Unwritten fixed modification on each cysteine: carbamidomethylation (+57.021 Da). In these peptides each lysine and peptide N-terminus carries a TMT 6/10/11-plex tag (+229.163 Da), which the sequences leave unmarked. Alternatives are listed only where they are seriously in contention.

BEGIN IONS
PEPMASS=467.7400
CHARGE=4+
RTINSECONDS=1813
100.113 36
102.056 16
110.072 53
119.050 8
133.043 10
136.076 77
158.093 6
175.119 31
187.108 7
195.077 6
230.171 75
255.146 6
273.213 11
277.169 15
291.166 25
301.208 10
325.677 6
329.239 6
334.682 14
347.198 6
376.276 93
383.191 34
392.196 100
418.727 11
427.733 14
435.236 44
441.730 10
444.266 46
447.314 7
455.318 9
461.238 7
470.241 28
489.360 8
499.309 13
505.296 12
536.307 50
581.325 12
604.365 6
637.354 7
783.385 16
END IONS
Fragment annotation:
m/z 376.276: y1 +K
m/z 536.307: y2 +C
m/z 637.354: y3 +T
m/z 329.239: b1 +V
m/z 444.266: b2 +D
m/z 581.325: b3 +H
m/z 291.166: b3++
m/z 334.682: b4++ +S
m/z 783.385: b5 +D
m/z 392.196: b5++
m/z 441.730: b6++ +V
m/z 470.241: b7++ +G
m/z 325.677: b4-H2O++
m/z 383.191: b5-H2O++
m/z 461.238: b7-H2O++
m/z 102.056: imm. E
m/z 110.072: imm. H
m/z 133.043: imm. C(cam)
m/z 136.076: imm. Y
m/z 230.171: whole tag
Call: VDHSDVGEYTCK, secure, 99%
Modifications: only the fixed ones
Elemental formula: C74[13C]8H128N18[15N]2O27S
Calculated monoisotopic mass: 1866.9188 Da
Intensity explained: 72%
Bond coverage: 10 of 11
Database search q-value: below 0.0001
Observed mass: 1866.931 Da

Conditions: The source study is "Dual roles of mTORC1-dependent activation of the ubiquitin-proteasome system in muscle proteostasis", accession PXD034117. Sample species: Mus musculus. Conditions of this sample: material: skeletal muscle. Protein digestion was performed with trypsin. Tandem mass spectra were obtained on Q Exactive HF.